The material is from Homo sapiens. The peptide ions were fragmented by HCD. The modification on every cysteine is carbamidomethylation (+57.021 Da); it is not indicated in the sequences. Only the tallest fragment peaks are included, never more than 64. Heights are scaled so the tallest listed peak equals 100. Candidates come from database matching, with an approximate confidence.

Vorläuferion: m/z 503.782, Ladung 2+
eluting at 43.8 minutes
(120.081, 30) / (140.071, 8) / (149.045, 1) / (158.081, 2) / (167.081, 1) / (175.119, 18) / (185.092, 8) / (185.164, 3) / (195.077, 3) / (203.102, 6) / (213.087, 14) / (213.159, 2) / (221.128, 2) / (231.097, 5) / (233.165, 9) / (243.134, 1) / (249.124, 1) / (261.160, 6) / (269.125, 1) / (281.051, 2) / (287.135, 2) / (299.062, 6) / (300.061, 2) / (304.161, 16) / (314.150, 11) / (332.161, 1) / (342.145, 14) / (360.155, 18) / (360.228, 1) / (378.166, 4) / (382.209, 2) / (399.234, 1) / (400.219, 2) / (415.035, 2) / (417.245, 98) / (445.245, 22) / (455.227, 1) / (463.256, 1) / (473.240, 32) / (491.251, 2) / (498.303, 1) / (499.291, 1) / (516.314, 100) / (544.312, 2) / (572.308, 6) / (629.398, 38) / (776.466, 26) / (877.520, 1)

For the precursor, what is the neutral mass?
Mass (neutral) 1005.549 Da, computed as (m/z − 1.00728) × 2.

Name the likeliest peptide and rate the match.
ETFLVLER
Est. probability: 0.99

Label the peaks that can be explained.
y1 (175.12); y2 (304.16); y3 (417.25); y4 (516.31); y5 (629.40); y6 (776.47); y7 (877.52); b2 (231.10); b3 (378.17); b4 (491.25); y2-NH3 (287.14); y3-H2O (399.23); y3-NH3 (400.22); y4-H2O (498.30); y4-NH3 (499.29); b2-H2O (213.09); b3-H2O (360.16); b4-H2O (473.24); b5-H2O (572.31); a2 (203.10); a4 (463.26); internal LV-CO (185.16); internal LV (213.16); internal TF-CO (221.13); internal FL-CO (233.17); internal LE (243.13); internal TF (249.12); internal FL (261.16); internal FLV (360.23); imm(F) (120.08)